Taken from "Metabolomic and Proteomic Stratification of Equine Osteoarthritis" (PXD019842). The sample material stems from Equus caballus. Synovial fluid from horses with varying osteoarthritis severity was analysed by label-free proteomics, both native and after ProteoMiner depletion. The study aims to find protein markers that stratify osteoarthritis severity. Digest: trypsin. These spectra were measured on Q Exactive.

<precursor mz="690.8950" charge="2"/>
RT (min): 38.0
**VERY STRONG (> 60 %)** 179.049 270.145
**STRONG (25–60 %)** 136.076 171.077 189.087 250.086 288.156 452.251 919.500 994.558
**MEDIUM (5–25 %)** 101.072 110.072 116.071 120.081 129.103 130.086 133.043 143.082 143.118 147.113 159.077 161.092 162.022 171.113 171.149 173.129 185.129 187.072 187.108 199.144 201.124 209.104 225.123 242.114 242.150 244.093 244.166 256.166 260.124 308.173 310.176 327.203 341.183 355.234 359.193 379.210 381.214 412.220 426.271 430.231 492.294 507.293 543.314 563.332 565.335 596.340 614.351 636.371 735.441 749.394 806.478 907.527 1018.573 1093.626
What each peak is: 129.103 [y1-H2O], 130.086 [y1-NH3], 136.076 [Y immonium], 143.082 [int. AA], 143.118 [int. AV-CO], 147.113 [y1], 161.092 [a2], 171.077 [b2-H2O], 171.113 [int. AV], 171.149 [int. VV-CO], 173.129 [int. TV-CO], 185.129 [int. AL], 187.108 [int. VS], 189.087 [b2], 199.144 [int. VV], 201.124 [int. TV], 242.114 [int. STA-H2O], 242.150 [int. AVA], 256.166 [int. ALA], 260.124 [int. STA], 270.145 [b3-H2O], 288.156 [b3], 310.176 [y2], 327.203 [int. ALAA], 355.234 [int. AVAL], 359.193 [int. VSTA], 381.214 [y3], 452.251 [y4], 565.335 [y5], 636.371 [y6], 735.441 [y7], 806.478 [y8], 907.527 [y9], 994.558 [y10], 1093.626 [y11]
Rank 1: STVVSTAVALAAYK
Probability: 99%
Modified residues: none; Molecular formula: C62H105N15O20; Calculated mass: 1379.7660 Da; Error: +6.8 ppm; Intensity explained: 61%; Bond coverage: 12 of 13; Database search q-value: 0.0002; Protein: Xanthine dehydrogenase/oxidase (LOC100054601, A0A3Q2H3V8); Location: 807-820